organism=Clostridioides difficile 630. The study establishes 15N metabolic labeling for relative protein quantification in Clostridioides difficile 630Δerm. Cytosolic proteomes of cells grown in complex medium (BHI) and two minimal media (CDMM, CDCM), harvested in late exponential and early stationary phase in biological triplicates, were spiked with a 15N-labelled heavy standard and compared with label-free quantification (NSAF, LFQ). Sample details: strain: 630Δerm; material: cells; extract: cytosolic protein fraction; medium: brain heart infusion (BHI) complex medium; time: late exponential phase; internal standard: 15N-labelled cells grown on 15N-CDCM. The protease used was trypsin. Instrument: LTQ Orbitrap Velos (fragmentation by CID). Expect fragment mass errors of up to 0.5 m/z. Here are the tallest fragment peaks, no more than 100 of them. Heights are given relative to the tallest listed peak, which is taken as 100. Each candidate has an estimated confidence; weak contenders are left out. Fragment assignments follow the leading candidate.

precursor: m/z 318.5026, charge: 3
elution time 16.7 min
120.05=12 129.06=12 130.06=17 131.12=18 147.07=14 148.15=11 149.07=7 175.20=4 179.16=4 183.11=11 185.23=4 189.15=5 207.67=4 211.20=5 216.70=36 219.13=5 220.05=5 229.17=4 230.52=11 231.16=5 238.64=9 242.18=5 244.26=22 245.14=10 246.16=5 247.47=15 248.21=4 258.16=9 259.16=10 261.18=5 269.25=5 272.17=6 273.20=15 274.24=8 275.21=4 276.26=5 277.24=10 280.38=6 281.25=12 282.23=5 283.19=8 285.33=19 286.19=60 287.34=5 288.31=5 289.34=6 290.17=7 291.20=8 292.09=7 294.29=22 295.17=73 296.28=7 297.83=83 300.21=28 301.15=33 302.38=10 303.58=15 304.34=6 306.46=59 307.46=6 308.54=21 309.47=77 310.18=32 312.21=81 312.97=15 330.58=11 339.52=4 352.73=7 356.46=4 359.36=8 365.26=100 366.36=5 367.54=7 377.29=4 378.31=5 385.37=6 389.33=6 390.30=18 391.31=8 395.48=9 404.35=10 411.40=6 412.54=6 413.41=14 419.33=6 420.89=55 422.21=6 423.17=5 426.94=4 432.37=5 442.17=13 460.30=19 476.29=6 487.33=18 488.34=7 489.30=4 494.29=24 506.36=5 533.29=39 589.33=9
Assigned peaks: 147.07 y1 +K; 294.29 y2 +F; 365.26 y3 +A; 494.29 y4 +E; 413.41 y7++ +ETT; 258.16 b2 +KE; 359.36 b3 +T; 460.30 b4 +T; 589.33 b5 +E; 295.17 b5++; 404.35 b7++ or y7-H2O++; 120.05 F immonium; 366.36 y3 iso1
Top hit: KETTEAFK
Estimated confidence: very strong
Not ruled out: none
PTMs: none; Calculated mass: 952.4866 Da; Precursor mass error: -0.6 ppm; Backbone bonds with an ion: 7 of 7; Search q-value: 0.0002